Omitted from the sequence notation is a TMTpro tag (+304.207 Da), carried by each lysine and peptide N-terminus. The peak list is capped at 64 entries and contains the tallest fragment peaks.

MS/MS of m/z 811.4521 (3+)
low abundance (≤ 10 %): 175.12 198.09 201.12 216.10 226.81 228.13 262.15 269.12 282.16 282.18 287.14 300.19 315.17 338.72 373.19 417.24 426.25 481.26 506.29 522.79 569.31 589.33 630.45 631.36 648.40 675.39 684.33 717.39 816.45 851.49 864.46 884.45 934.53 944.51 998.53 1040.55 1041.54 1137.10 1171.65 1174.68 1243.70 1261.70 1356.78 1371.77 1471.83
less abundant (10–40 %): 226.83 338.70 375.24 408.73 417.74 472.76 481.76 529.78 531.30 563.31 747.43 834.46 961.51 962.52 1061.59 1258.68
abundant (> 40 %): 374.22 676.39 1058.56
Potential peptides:
1. NSGLASQVISLPPFQVDLSR - 65%
2. NSGLASQVISIPPFQVDLSR - 35%
I/L variants: identical fragment masses.
Ions assigned, assuming the first:
mz,ion
175.12,y1+
198.09,int SQ-H2O
201.12,int IS
216.10,int SQ
228.13,int QV
262.15,y2+
269.12,int ASQ-H2O
282.18,int VIS-H2O
287.14,int ASQ
300.19,int VIS
315.17,int SQV
373.19,int PFQ
375.24,y3+
481.26,y8++
506.29,b2+
529.78,y9++
563.31,b3+
569.31,int PPFQV
589.33,y5+
648.40,a4+
676.39,b4+
684.33,int PPFQVD
717.39,y6+
747.43,b5+
816.45,b6-H2O+
834.46,b6+
864.46,y7+
934.53,a7+
944.51,b7-H2O+
961.51,y8+
962.52,b7+
1040.55,y9-H2O+
1041.54,y9-NH3+
1058.56,y9+
1061.59,b8+
1171.65,y10+
1174.68,b9+
1243.70,b10-H2O+
1258.68,y11+
1261.70,b10+
1356.78,b11-H2O+
1371.77,y12+

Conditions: Proteins were cut into peptides with trypsin. The mass spectrometer used for acquisition was Orbitrap Fusion Lumos.